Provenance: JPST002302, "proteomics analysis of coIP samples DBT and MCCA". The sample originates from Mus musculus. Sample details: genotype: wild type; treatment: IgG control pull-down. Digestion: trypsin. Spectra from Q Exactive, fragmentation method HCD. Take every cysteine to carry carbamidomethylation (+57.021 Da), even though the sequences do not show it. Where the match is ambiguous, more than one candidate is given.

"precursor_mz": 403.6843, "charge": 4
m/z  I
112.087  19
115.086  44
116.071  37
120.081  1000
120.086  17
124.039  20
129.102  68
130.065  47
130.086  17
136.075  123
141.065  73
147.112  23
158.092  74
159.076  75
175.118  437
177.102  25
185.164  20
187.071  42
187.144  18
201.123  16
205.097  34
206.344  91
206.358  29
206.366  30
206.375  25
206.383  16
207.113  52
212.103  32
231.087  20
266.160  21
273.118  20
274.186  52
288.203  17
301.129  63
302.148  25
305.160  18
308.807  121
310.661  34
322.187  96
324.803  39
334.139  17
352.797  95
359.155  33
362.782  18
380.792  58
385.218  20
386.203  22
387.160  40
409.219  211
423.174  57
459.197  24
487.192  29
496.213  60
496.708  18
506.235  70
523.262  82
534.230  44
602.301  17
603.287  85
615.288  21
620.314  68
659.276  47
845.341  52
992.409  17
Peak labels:
112.087: imm. R-NH3
120.081: imm. F
136.075: imm. Y
158.092: y1-NH3
159.076: internal GE-CO
175.118: y1
177.102: a2
187.071: internal GE
205.097: b2
212.103: internal PN
266.160: internal HK
301.129: internal YH
302.148: y5-NH3++
305.160: y2-NH3
310.661: y5++
322.187: y2
334.139: b3
359.155: internal KDD
409.219: y3
487.192: internal GEYH
496.213: internal HKDD
496.708: b8++
506.235: y4-NH3
523.262: y4
602.301: y5-H2O
603.287: y5-NH3
620.314: y5
992.409: b8
Peptide: FGEYHKDDPNSFR
Confidence: almost certain
Other possibilities: none in contention
Monoisotopic mass: 1610.7114 Da; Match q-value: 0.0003; Observed mass: 1610.708 Da